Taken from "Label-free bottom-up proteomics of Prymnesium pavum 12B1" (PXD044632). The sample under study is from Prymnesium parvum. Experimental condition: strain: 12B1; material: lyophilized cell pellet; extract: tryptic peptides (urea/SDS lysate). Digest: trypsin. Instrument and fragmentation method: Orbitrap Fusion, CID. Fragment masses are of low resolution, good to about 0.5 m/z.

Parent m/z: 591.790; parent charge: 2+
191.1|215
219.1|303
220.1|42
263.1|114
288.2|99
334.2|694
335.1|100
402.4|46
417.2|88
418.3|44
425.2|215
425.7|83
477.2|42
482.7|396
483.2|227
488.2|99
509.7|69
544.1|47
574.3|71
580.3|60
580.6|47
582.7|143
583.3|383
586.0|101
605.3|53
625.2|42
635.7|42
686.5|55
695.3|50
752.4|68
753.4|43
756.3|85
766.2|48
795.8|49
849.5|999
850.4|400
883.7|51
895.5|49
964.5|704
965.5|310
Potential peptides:
- AFDPYTAEIR	99%
Modifications: none
Molecular formula: C54H79N13O17
Calculated monoisotopic mass: 1181.5717 Da
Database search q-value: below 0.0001
From protein: Pre-mRNA-splicing factor SYF2 (AB1Y20_004310, A0AB34IZX0)
Observed mass: 1181.565 Da
Order not shown by the fragments: A1-F2, Y5-T6, I9-R10
Marked peaks:
288.2	y2
417.2	y3
488.2	y4
752.4	y6
849.5	y7
425.2	y7(2+)
964.5	y8
482.7	y8(2+)
219.1	b2
334.2	b3
695.3	b6
766.2	b7
895.5	b8
191.1	a2
582.7	p-H2O(2+)
753.4	y6+i
850.4	y7+i
965.5	y8+i